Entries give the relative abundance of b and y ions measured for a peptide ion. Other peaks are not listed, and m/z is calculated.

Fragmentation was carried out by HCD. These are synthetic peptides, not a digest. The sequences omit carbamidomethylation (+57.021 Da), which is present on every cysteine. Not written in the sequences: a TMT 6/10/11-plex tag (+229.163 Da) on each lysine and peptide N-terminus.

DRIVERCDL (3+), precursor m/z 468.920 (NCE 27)
132.102 33 y1
247.129 17 y2
251.153 100 b2(2+)
345.197 67 b1
407.159 17 y3
421.750 50 b5(2+)
499.801 50 b6(2+)
530.782 100 y8(2+)
563.261 33 y4
692.303 67 y5
791.372 50 y6
904.456 33 y7

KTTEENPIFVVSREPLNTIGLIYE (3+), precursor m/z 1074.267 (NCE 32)
148.060 7 y1
311.124 83 y2
424.208 10 y3
459.787 7 b4(2+)
524.308 10 b5(2+)
581.329 77 b6(2+)
587.428 3 b1
629.856 50 b7(2+)
686.398 100 b8(2+)
759.932 47 b9(2+)
809.466 43 b10(2+)
859.000 13 b11(2+)
902.516 3 b12(2+)
980.567 17 b13(2+)
1045.088 47 b14(2+)
1047.609 7 b5
1093.615 3 b15(2+)
1150.157 20 b16(2+)
1161.652 20 b6
1207.178 23 b17(2+)
1257.702 40 b18(2+)
1258.704 17 b7
1314.244 27 b19(2+)
1342.755 87 b20(2+)
1399.297 63 b21(2+)
1455.839 20 b22(2+)
1504.801 7 y13

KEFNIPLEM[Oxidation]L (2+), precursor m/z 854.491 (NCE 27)
279.137 20 y2
408.180 11 y3
521.264 1 y4
545.837 56 b5(2+)
587.428 4 b1
594.363 14 b6(2+)
618.317 100 y5
650.905 37 b7(2+)
715.426 94 b8(2+)
716.471 5 b2
731.401 6 y6
788.944 66 b9(2+)
863.539 4 b3
977.582 16 b4
1090.666 70 b5
1300.803 8 b7
1429.846 7 b8